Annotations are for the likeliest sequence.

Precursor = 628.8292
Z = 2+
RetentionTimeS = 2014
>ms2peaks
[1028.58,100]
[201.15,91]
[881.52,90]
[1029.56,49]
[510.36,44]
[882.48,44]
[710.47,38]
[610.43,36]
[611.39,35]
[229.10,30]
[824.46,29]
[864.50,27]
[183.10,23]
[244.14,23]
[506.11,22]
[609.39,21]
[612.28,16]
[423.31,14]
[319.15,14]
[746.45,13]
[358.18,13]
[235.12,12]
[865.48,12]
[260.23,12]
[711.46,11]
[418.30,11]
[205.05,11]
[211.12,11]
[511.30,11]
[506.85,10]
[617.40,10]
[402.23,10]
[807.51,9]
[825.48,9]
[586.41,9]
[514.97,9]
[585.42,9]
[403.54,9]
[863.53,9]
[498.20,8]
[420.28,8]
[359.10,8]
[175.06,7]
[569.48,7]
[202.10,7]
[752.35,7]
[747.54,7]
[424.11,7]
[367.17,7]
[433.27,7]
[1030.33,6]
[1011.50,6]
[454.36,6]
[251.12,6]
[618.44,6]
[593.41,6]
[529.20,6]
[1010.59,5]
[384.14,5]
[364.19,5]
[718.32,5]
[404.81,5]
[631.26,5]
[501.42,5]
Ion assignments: y2 +LK (260.23), y3 +Y (423.31), y4 +S (510.36), y5 +V (609.39), y6 +T (710.47), y7 +N (824.46), y8 +G (881.52), y9 +F (1028.58), y9²⁺ (514.97), b2 +EV (229.10), b4 +FG (433.27), y8-H2O (863.53), y8-NH3 (864.50), y9-H2O (1010.59), y9-NH3 (1011.50), b2-H2O (211.12), b3-H2O (358.18), b5-H2O (529.20), b6-NH3 (631.26), a2 (201.15), y4 M+1 (511.30), y6 M+1 (711.46), y7 M+1 (825.48), y8-NH3 M+1 (865.48), y8 M+1 (882.48), y9 M+1 (1029.56)
Likeliest peptide: EVFGNTVSYLK, probability 0.99
Mods: none
Theoretical neutral mass: 1255.6449 Da
Precursor mass error: -0.8 ppm
Intensity explained: 63%
Cleavages seen: 8 of 10
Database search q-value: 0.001

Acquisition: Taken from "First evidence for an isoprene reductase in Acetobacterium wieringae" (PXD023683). Sample conditions: organism: enrichment culture (Acetobacterium wieringae and Comamonas sp.); material: cells; medium: H2/bicarbonate minimal medium; treatment: isoprene; time: 10 days. Digest: trypsin. The instrument in this experiment was Orbitrap Fusion Lumos; ions were fragmented by HCD. MS2 resolution: low (0.5 m/z tolerance).